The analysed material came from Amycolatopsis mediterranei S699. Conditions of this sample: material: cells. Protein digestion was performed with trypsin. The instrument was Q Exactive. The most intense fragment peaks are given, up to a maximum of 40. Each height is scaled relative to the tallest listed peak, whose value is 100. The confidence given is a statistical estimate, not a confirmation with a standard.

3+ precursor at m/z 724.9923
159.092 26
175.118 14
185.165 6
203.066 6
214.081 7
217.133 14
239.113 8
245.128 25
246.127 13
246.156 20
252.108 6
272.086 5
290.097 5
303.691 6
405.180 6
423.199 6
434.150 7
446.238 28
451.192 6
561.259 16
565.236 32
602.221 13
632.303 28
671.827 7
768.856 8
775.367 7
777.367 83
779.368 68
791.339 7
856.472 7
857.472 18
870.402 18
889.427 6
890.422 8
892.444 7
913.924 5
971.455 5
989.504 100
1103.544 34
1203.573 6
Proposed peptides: {"GSSDSWPDTHNPLFADAEAR": "99%"}
Modifications: none
Formula: C93H133N27O34
Calculated monoisotopic mass: 2171.9508 Da
Error: +2.0 ppm
Explained intensity: 80%
Bond coverage: 13 of 19
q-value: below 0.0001
Source protein: Acetyl-CoA acetyltransferase (RAM_41655, A0A9R0UDH0)
Species: Amycolatopsis mediterranei
Observed mass: 2171.955 Da
Fragment assignments: y1 175.118; y2 246.156; y4 446.238; y5 561.259; y6 632.303; y7 779.368; y8 892.444; y9 989.504; y10 1103.544; y14(2+) 777.367; y15(2+) 870.402; y16(2+) 913.924; y17(2+) 971.455; b5 434.150; y14-NH3(2+) 768.856; b3-H2O 214.081; b6-H2O 602.221; SD internal 203.066; TH internal 239.113; HN internal 252.108; SSD-H2O internal 272.086; SSD internal 290.097; PDTH internal 451.192; PDTHN internal 565.236; immonium W 159.092